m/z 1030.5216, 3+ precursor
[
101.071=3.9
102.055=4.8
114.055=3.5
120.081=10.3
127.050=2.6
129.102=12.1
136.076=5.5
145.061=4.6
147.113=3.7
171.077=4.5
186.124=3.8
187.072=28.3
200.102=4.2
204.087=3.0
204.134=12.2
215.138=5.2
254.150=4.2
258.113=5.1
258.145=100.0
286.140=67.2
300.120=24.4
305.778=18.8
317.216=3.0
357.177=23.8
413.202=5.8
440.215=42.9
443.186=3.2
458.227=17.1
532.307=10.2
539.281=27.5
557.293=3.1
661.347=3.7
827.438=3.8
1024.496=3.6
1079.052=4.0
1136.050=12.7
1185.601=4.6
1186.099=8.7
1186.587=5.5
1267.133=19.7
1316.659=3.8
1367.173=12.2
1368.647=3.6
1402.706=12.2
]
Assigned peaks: 147.113 (y(1) +K), 204.134 (y(2) +G), 317.216 (y(3) +L), 532.307 (y(6) +GSA), 661.347 (y(7) +E), 1136.050 (y(21)(2+)), 1185.601 (y(22)(2+) +V), 1267.133 (y(23)(2+) +Y), 1316.659 (y(24)(2+) +V), 1367.173 (y(25)(2+) +T), 1402.706 (y(26)(2+) +A), 286.140 (b(2) +[Carbamidomethyl]-DL), 357.177 (b(3) +A), 458.227 (b(4) +T), 557.293 (b(5) +V), 129.102 (y(1)-H2O), 186.124 (y(2)-H2O), 440.215 (b(4)-H2O), 539.281 (b(5)-H2O), 145.061 (a(1)), 258.145 (a(2)), 187.072 (internal-EG), 101.071 (immonium Q), 102.055 (immonium E), 120.081 (immonium F), 136.076 (immonium Y), 1186.099 (y(22)(2+)+i)
Shortlist:
* [Carbamidomethyl]-DLATVYVDVLKDSGRDYVSQFEGSALGK (0.30)
* D[Carbamidomethyl]LATVYVDVLKDSGRDYVSQFEGSALGK (0.10)
The site of the modification is ambiguous.
Measured neutral mass: 3088.543 Da

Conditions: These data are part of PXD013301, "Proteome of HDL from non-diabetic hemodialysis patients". Sample origin: Homo sapiens. Sample details: material: HDL from plasma; clinical group: healthy control (potential kidney donor). The proteins were cleaved with trypsin. The experiment used Q Exactive as its mass spectrometer.